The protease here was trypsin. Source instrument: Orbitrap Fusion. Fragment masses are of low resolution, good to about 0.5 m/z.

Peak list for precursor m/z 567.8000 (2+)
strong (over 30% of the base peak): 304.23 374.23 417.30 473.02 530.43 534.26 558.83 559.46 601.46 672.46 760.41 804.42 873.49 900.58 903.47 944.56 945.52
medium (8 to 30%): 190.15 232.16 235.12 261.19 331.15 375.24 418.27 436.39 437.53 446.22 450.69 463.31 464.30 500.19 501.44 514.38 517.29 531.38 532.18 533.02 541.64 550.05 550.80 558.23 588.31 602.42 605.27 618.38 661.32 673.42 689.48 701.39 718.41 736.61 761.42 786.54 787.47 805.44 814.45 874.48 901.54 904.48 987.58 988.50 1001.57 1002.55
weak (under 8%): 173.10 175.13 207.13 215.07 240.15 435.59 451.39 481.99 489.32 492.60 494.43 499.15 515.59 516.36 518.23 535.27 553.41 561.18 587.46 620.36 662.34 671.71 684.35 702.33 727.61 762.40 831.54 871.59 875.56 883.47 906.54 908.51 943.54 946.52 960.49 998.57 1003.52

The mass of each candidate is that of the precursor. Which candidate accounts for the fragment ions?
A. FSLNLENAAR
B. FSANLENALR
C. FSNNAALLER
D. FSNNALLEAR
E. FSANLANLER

FSNNAALLER (C).

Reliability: firm, 99%
Marked peaks: [(175.13, "y1"), (207.13, "a2"), (235.12, "b2"), (304.23, "y2"), (331.15, "b3-18"), (417.30, "y3"), (418.27, "y3+i"), (446.22, "b4-17"), (463.31, "b4"), (494.43, "y9(2+)"), (516.36, "b5-18"), (517.29, "b5-17"), (518.23, "b5-17+i"), (530.43, "y4"), (531.38, "y4+i"), (534.26, "b5"), (535.27, "b5+i"), (558.83, "parent-18(2+)"), (587.46, "b6-18"), (588.31, "b6-17"), (601.46, "y5"), (602.42, "y5+i"), (605.27, "b6"), (672.46, "y6"), (673.42, "y6+i"), (701.39, "b7-17"), (702.33, "b7-17+i"), (718.41, "b7"), (786.54, "y7"), (787.47, "y7+i"), (814.45, "b8-17"), (831.54, "b8"), (883.47, "y8-17"), (900.58, "y8"), (901.54, "y8+i"), (943.54, "b9-17"), (960.49, "b9"), (987.58, "y9")]